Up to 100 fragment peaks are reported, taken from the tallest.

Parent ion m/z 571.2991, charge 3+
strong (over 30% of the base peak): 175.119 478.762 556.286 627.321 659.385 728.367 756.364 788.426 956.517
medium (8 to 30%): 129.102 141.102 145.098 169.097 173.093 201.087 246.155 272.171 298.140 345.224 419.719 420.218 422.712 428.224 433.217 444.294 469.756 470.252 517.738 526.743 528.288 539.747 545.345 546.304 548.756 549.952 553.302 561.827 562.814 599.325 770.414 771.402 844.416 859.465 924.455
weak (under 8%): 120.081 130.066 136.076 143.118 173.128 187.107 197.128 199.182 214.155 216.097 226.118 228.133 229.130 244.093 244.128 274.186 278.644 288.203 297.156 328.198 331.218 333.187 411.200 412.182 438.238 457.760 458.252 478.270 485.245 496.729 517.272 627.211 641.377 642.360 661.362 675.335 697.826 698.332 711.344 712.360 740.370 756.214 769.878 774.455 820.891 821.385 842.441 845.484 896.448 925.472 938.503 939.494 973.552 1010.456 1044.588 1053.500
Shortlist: {"RVGDGAAEPAENTVVAR": "90%"}
Elemental formula: C70H118N24O26 | Calculated monoisotopic mass: 1710.8649 Da | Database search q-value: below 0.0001 | Protein match: Lysine--tRNA ligase (lysS, Q0RPT6) | Measured neutral mass: 1710.875 Da | Order not shown by the fragments: R1-D4
Explained peaks: {"120.081": "b2-17^2+", "141.102": "int. PA-28", "169.097": "int. PA", "173.093": "int. AE-28", "175.119": "y1", "201.087": "int. AE", "216.097": "int. NT", "229.130": "y2-17", "244.093": "int. EN", "246.155": "y2", "278.644": "b6^2+", "298.140": "int. AEP", "328.198": "y3-17", "345.224": "y3", "411.200": "b4-17", "412.182": "int. PAEN", "428.224": "b4", "444.294": "y4", "469.756": "y9-18^2+", "470.252": "y9-17^2+", "478.762": "y9^2+", "485.245": "b5", "528.288": "a6", "545.345": "y5", "556.286": "b6", "599.325": "a7", "627.321": "b7", "641.377": "y6-18", "642.360": "y6-17", "659.385": "y6", "675.335": "b14-18^2+", "728.367": "a8", "756.364": "b8", "769.878": "y16-17^2+", "770.414": "y7-18", "771.402": "y7-17", "788.426": "y7", "842.441": "y8-17", "859.465": "y8", "924.455": "b10", "938.503": "y9-18", "939.494": "y9-17", "956.517": "y9", "1053.500": "b11"}

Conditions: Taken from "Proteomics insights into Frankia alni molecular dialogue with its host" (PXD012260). The sample was taken from Frankia alni ACN14a. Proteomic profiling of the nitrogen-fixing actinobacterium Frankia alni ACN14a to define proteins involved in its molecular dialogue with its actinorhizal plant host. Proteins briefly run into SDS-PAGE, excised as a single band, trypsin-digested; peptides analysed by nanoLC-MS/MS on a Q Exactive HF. The sample: strain: ACN14a. Protein cleavage by trypsin.